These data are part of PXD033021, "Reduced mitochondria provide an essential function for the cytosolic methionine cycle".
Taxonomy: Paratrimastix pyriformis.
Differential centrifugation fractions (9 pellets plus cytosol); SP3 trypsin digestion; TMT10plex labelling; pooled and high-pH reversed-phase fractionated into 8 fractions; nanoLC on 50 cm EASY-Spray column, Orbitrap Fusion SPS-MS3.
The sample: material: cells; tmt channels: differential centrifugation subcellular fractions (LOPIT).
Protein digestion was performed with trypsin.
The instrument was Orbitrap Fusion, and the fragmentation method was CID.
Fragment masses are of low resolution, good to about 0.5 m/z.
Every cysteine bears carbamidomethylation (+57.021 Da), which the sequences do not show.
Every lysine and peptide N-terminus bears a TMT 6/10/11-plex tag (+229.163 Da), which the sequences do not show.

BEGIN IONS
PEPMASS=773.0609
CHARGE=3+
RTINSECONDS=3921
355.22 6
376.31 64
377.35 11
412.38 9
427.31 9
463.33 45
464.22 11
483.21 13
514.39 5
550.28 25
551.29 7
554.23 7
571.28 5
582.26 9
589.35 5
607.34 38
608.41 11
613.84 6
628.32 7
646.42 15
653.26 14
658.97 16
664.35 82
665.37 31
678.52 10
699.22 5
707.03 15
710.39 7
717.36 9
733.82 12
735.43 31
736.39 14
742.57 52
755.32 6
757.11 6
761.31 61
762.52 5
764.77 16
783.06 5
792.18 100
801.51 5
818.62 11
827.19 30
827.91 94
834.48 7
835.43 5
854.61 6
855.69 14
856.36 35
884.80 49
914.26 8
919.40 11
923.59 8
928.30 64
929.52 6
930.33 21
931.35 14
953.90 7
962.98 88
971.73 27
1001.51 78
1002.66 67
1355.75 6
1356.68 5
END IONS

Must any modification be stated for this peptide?
Negative.

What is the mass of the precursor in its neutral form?
From (m/z − 1.00728) × 3 we get 2316.161 Da.

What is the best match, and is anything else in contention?
QQDEAEAPGAEGAVAGGSSK, 0.99

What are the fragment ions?
376.31 → y1 +K
463.33 → y2 +S
550.28 → y3 +S
607.34 → y4 +G
664.35 → y5 +G
735.43 → y6 +A
834.48 → y7 +V
582.26 → y11^2
658.97 → y13^2 +PG
801.51 → b5
930.33 → b6 +E
1001.51 → b7 +A
613.84 → b10^2 +PGA
1355.75 → b11 +E
678.52 → b11^2
707.03 → b12^2 +G
742.57 → b13^2 +A
792.18 → b14^2 +V
827.19 → b15^2 +A
856.36 → b16^2 +G
884.80 → b17^2 +G
928.30 → b18^2 +S
589.35 → y4-H2O
646.42 → y5-H2O
717.36 → y6-H2O
783.06 → b14-H2O^2
818.62 → b15-H2O^2
733.82 → b13-H2O^2 or b13-NH3^2
919.40 → b18-H2O^2 or b18-NH3^2
971.73 → b19^2 or y19-H2O^2
377.35 → y1+i
464.22 → y2+i
551.29 → y3+i
608.41 → y4+i
665.37 → y5+i
736.39 → y6+i
835.43 → y7+i
931.35 → b6+i
1356.68 → b11+i

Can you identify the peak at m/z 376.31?
m/z 376.31, ion y1, the last residue (K), charge 1+.

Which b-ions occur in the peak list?
b5, b6, b7, b10, b11, b12, b13, b14, b15, b16, b17 and b18.